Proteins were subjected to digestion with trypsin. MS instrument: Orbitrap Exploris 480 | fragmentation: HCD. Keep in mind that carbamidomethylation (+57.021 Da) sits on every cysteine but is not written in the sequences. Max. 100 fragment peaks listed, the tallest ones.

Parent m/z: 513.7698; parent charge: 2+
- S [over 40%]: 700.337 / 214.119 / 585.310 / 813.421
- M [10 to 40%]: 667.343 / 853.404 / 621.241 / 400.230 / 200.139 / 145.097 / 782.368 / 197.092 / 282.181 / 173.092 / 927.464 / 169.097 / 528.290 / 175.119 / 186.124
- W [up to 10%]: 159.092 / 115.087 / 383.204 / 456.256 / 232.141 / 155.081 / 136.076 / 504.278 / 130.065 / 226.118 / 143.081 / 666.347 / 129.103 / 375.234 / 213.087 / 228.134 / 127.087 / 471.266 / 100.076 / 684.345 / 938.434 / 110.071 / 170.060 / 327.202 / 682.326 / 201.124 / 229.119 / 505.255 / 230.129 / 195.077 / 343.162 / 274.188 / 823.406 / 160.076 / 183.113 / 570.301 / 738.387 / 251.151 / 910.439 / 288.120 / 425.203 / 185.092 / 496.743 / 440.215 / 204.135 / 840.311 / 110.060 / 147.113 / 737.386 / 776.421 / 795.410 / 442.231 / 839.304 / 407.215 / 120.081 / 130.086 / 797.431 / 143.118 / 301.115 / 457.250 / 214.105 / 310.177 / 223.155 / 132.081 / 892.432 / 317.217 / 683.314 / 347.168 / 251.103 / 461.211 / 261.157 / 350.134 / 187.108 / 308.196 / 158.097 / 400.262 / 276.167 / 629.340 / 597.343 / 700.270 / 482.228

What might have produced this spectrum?
VNIN(+0.98)GGAPQR, 99%

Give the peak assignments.
169.10 is int AP; 175.12 is y1; 186.12 is a2; 197.09 is b2-NH3; 200.14 is int NI-CO; 201.12 is int IN(+0.98)-CO; 214.12 is b2; 226.12 is int PQ; 228.13 is int NI; 229.12 is int IN(+0.98); 301.12 is int N(+0.98)GGA; 310.18 is b3-NH3; 327.20 is b3; 343.16 is int NIN(+0.98); 383.20 is y3-NH3; 400.23 is y3; 407.22 is y8^2+; 425.20 is b4-NH3; 442.23 is b4; 471.27 is y4; 482.23 is b5-NH3; 505.26 is precursor-NH3^2+; 528.29 is y5; 585.31 is y6; 683.31 is y7-NH3; 700.34 is y7; 813.42 is y8; 910.44 is y9-NH3; 927.46 is y9

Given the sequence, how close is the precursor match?
Using the theoretical m/z of 513.7700, one obtains an error of -0.4 ppm.

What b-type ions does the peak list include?
b2, b3 and b4.